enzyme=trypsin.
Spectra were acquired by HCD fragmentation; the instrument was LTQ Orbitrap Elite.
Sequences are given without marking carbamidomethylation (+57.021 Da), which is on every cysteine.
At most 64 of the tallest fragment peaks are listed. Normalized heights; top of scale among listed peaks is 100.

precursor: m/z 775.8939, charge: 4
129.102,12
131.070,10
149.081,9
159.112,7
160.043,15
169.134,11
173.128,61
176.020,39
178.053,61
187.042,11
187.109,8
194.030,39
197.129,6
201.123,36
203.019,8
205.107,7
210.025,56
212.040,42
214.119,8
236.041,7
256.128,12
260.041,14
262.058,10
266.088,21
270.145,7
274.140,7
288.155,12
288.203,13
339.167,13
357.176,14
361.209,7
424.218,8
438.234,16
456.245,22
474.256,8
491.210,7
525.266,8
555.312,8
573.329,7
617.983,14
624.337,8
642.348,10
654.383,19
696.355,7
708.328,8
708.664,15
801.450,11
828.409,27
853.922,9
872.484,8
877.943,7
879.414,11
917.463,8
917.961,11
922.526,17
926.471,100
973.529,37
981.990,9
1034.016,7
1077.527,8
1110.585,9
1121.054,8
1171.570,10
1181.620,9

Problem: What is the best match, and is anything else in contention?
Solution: SLSSVVSVTSSSQPVTCNVAHPATNTKVDK
Conf.: very strong, 99%

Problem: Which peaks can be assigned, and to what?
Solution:
361.209	y3
973.529	y9
1110.585	y10
1181.620	y11
828.409	y15^2
877.943	y16^2
926.471	y17^2
617.983	y17^3
1034.016	y19^2
1077.527	y20^2
1121.054	y21^2
1171.570	y22^2
201.123	b2
288.155	b3
474.256	b5
573.329	b6
129.102	y1-H2O
917.463	y17-H2O^2
917.961	y17-NH3^2
981.990	y18-NH3^2
270.145	b3-H2O
357.176	b4-H2O
456.245	b5-H2O
555.312	b6-H2O
642.348	b7-H2O
173.128	a2
159.112	internal SV-CO
169.134	internal PV-CO
187.109	internal SV
197.129	internal PV
214.119	internal NV
256.128	internal SSV-H2O
274.140	internal SSV

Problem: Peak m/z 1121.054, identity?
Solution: The peak at m/z 1121.054 is the ion y21^2, which here means the last 21 residues (SSSQPVTCNVAHPATNTKVDK), charge 2+.

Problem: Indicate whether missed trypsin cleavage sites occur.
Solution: Yes: after K27 (1 in all).

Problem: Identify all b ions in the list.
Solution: b2, b3, b5 and b6.